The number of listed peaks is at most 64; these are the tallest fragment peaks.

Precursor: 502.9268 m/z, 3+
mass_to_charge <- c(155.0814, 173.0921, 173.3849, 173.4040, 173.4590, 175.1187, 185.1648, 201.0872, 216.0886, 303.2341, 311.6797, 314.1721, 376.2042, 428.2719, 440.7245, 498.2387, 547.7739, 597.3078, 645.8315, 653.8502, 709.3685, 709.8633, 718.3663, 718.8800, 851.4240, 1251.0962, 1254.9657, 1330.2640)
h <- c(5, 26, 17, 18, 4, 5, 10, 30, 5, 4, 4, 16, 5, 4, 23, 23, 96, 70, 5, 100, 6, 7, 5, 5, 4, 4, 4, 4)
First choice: AELVVDEEGHPRR, 99%
Mods: none
Molecular formula: C63H103N21O22
Cleavages seen: 10 of 12
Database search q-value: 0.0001
Species: Ferrimicrobium acidiphilum
Measured neutral mass: 1505.759 Da
Residues whose order the peaks leave open: G9-H10, P11-R12
Assigned peaks: y1 = 175.12, y3 = 428.27, y5 2+ = 311.68, y6 2+ = 376.20, y7 2+ = 440.72, y8 2+ = 498.24, y9 2+ = 547.77, y10 2+ = 597.31, y11 2+ = 653.85, y12 2+ = 718.37, b2 = 201.09, b3 = 314.17, y12-H2O 2+ = 709.37, y12-NH3 2+ = 709.86, a2 = 173.09

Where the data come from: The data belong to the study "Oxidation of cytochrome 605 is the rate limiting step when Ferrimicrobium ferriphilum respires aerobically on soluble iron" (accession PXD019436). Taxon: Ferrimicrobium acidiphilum DSM 19497. Experimental condition: run type: fraction series; strain: DSM 19497; material: cells; fraction: basic reverse phase fraction 02. The proteins had been digested by trypsin. Measured on Orbitrap Fusion (HCD).